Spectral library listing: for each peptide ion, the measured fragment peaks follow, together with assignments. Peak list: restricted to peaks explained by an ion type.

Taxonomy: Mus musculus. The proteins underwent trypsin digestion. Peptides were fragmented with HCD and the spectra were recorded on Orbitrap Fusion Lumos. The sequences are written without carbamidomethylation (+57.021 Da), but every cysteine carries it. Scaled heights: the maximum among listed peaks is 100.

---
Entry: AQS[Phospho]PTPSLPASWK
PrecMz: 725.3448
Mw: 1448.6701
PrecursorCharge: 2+
mzs: [129.102,130.086,147.112,159.091,183.076,200.103,256.130,269.125,333.192,367.102,420.224,443.246,484.764,547.196,576.807,588.314,676.361,788.422,867.467,885.482,1066.564,1083.580]
intensities: [40,13,24,8,20,30,9,25,9,25,19,12,16,9,90,100,9,10,12,85,10,47]
annotation: ["y1-18","y1-17","y1","immonium W","b2-17","b2","int PAS","b3-98","y2","b3","y3","y8^2","y9-18^2","b5-18","y11-98^2","y5","precursor-98^2","y7","y8-18","y8","y10-17","y10"]
Estimated probability: 0.99

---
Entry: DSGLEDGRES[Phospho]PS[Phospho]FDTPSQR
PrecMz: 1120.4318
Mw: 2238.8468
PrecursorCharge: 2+
mzs: [175.118,258.146,487.262,570.303,588.309,763.329,830.362,850.400,885.352,941.399,1016.480,1028.428]
intensities: [21,10,46,12,100,14,11,10,8,8,50,66]
annotation: ["y1","int SGL","y4","y5-18","y5","y13-98^2","b8","y7","y15-98^2","b9-18","y9-98","b10-98"]
Estimated probability: 0.98

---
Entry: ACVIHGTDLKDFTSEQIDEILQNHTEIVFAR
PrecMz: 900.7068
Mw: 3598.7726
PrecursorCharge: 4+
mzs: [175.119,232.075,256.092,274.103,331.143,358.159,393.224,411.162,492.292,581.291,605.373,664.357,734.420,835.461,842.945,854.379,972.526,1086.560,1186.615,1214.625,1327.701]
intensities: [36,71,26,36,100,29,32,22,29,35,28,27,39,67,33,64,70,69,29,57,47]
annotation: ["y1","b2","int GTD-18","int GTD","b3","int IDE","y3","int HGTD","y4","b5","y5","y11^2","y6","y7","y14^2","b8","y8","y9","y20-18^2","y10","y11"]
Estimated probability: 0.90

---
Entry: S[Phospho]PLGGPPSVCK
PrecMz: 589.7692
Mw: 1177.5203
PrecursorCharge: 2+
mzs: [127.087,129.102,130.086,133.043,143.118,147.112,155.082,157.097,167.081,171.112,185.092,280.166,307.143,337.189,378.144,394.207,506.267,540.780,675.349,687.350,744.372,801.392,914.471]
intensities: [6,88,11,5,6,22,5,14,16,7,8,93,30,14,16,12,9,81,9,33,23,100,11]
annotation: ["int GP-28","y1-18","y1-17","immonium C(cam)","int LG-28","y1","int GP","int PS-28","b2-98","int LG","int PS","b3-98","y2","b4-98","b3","b5-98","y10^2","precursor-98^2","b8-98","y6","y7","y8","y9"]
Estimated probability: 0.99